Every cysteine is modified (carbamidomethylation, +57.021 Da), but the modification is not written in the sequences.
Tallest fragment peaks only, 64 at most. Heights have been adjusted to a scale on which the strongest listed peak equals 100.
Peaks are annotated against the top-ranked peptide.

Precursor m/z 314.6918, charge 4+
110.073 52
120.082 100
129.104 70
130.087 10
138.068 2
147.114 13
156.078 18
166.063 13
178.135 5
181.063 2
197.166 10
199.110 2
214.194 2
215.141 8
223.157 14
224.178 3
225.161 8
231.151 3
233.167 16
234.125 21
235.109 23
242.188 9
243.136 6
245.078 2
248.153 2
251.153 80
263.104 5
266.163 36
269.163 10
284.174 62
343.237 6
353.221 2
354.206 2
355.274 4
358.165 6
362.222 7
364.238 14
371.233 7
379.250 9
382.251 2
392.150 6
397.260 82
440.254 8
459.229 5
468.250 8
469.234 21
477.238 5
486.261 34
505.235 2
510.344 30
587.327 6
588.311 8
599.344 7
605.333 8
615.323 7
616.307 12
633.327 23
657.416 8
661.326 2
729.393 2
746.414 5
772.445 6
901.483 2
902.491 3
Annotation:
| m/z | ion |
|---|---|
| 120.082 | imm. F |
| 397.260 | y3 |
| 251.153 | internal LH |
| 129.104 | y1-H2O |
| 284.174 | y2 |
| 110.073 | imm. H |
| 266.163 | y2-H2O |
| 486.261 | internal KIED |
| 510.344 | y4 |
| 235.109 | internal DF-CO |
| 364.238 | internal ILH |
| 223.157 | internal LH-CO |
| 147.114 | y1 |
| 130.087 | y1-NH3 |
| 379.250 | y3-H2O |
| 242.188 | b2 |
| 215.141 | internal IE-CO |
| 225.161 | b2-NH3 |
| 657.416 | y5 |
| 371.233 | internal KIE |
| 599.344 | b5 |
| 772.445 | y6 |
| 243.136 | internal IE |
| 392.150 | internal EDF |
| 358.165 | internal IED |
| 263.104 | internal DF |
| 746.414 | b6 |
| 355.274 | b3 |
| 224.178 | b2-H2O |
| 902.491 | y7 isotope |
| 901.483 | y7 |
| 505.235 | internal IEDF |
| 245.078 | internal ED |
| 214.194 | a2 |
| 353.221 | internal KIE-H2O |
| 729.393 | b6-NH3 |
Candidate peptides:
1. LKIEDFILHK (confidence 99%)
Elemental formula: C60H98N14O15
Calculated mass: 1254.7336 Da
Mass error: +3.6 ppm
Share of listed intensity explained: 76%
Organism: Homo sapiens
Residues the ladder does not order: L1-K2

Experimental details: Sample: Homo sapiens. Cleavage enzyme: trypsin. Fragmentation used: HCD.